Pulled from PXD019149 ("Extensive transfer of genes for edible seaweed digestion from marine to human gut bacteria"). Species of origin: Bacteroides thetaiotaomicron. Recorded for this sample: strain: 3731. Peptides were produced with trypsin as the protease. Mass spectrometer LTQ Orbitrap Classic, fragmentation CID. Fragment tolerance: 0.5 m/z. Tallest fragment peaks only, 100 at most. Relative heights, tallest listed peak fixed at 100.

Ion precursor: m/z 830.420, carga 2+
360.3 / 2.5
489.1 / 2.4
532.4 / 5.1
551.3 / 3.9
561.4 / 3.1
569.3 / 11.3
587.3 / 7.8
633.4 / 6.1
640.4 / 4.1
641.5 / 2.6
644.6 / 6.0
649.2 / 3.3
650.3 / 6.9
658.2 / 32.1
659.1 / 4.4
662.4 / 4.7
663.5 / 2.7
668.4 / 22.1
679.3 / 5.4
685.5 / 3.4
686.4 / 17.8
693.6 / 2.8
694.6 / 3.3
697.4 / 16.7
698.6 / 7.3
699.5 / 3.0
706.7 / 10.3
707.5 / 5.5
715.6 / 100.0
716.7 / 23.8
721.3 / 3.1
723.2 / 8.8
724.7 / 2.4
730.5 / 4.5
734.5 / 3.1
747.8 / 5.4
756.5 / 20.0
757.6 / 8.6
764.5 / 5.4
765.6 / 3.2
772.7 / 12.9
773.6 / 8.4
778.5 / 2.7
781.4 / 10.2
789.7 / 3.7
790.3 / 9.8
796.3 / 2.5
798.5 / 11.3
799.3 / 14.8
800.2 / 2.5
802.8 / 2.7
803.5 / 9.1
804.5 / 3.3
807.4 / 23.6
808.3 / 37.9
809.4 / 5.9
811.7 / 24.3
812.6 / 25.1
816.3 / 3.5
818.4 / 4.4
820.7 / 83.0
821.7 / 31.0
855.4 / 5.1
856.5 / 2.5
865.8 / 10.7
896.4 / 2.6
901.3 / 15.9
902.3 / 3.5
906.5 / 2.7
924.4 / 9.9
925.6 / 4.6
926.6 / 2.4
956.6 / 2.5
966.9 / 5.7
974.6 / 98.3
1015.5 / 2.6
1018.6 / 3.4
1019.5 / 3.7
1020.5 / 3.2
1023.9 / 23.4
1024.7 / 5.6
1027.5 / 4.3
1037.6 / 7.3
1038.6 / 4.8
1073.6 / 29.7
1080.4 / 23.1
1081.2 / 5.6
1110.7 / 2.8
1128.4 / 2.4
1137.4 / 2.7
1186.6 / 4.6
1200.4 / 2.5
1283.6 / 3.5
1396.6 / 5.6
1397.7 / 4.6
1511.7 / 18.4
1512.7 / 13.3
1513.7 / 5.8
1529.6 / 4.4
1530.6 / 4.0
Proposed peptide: VTEGSIVPLMTGDGQR
Probability correct: 0.99
Could also be: none in contention
Molecular formula: C69H118N20O25S; Theoretical neutral mass: 1658.8298 Da; Explained intensity: 21%; Backbone bonds with an ion: 7 of 15
Ion assignments:
m/z 360.3: y3
m/z 532.4: y5
m/z 569.3: b6-H2O
m/z 587.3: b6
m/z 633.4: y6
m/z 668.4: b7-H2O
m/z 686.4: b7
m/z 764.5: y7
m/z 765.6: y7 isotope
m/z 896.4: b9
m/z 956.6: y9-H2O
m/z 974.6: y9
m/z 1027.5: b10
m/z 1073.6: y10
m/z 1110.7: b11-H2O
m/z 1186.6: y11